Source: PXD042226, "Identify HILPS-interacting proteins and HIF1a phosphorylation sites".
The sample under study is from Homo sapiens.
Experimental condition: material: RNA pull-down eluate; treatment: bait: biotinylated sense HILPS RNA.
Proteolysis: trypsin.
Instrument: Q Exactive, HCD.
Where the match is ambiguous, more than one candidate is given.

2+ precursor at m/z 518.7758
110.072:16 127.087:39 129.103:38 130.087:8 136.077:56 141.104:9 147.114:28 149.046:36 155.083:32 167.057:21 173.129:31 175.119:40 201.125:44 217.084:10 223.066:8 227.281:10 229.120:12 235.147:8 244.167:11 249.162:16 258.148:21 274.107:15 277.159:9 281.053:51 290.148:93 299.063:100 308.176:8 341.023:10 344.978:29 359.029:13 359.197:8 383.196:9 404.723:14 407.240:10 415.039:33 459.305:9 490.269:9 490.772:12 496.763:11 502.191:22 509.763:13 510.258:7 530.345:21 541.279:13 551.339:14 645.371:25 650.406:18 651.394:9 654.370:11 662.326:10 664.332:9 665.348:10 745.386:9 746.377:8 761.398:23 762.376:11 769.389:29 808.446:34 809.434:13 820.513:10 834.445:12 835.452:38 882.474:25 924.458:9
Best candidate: GPLDLHEQK [near certain]
Elemental formula: C45H73N13O15; Monoisotopic mass: 1035.5349 Da; Explained intensity: 22%; Precursor neutral mass: 1035.537 Da
Peak labels:
m/z 110.072: immonium H
m/z 127.087: a2+
m/z 129.103: y1-H2O+
m/z 130.087: y1-NH3+
m/z 147.114: y1+
m/z 155.083: b2+
m/z 258.148: y2-NH3+
m/z 383.196: b4+
m/z 490.269: y8++
m/z 541.279: y4+
m/z 654.370: y5+
m/z 762.376: b7+
m/z 769.389: y6+
m/z 882.474: y7+